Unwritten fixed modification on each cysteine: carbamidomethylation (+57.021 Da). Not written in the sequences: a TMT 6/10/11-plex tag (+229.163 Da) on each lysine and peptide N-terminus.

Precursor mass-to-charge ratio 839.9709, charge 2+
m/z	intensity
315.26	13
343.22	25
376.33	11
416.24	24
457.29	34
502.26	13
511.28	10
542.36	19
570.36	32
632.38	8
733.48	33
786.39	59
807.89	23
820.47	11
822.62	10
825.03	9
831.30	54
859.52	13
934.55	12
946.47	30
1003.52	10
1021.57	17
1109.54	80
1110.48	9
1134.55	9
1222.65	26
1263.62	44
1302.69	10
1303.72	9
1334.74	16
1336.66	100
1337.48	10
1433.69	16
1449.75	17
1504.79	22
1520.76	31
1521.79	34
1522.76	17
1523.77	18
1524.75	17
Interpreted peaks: 416.24: y4, 859.52: y8, 946.47: y9, 1109.54: y10, 1222.65: y11, 1336.66: y12, 343.22: b1, 457.29: b2, 570.36: b3, 733.48: b4, 820.47: b5, 934.55: b6, 1021.57: b7, 1134.55: b8, 1263.62: b9, 1334.74: b10, 1433.69: b11, 1504.79: b12, 1003.52: b7-H2O, 315.26: a1, 542.36: a3, 831.30: parent-H2O^2, 1110.48: y10 M+1, 1337.48: y12 M+1
Top hit: INIYSNSLEAVAR
Certainty: 0.99
PTMs: only the fixed ones; Chemical formula: C71[13C]4H124N19[15N]O23; Calculated mass: 1677.9253 Da; Mass error: +1.2 ppm; Source protein: Phospholipid-transporting ATPase IG (ATP11C, Q8NB49); Location: 228-240; Protein's organism: Homo sapiens

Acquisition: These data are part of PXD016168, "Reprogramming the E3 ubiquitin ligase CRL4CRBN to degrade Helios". The biological source of the sample is Homo sapiens. The sample: run type: fraction series; strain: Jurkat; material: cells; health: T-cell acute lymphoblastic leukemia cell line; time: 4 hours; tmt channels: vehicle (DMSO) x3, ALV1 1 µM, ALV2 1 µM; fraction: 2. Digestion of the proteins employed trypsin. The mass spectrometer used was Orbitrap Fusion Lumos, with CID as the fragmentation method. MS2 resolution: low (0.5 m/z tolerance).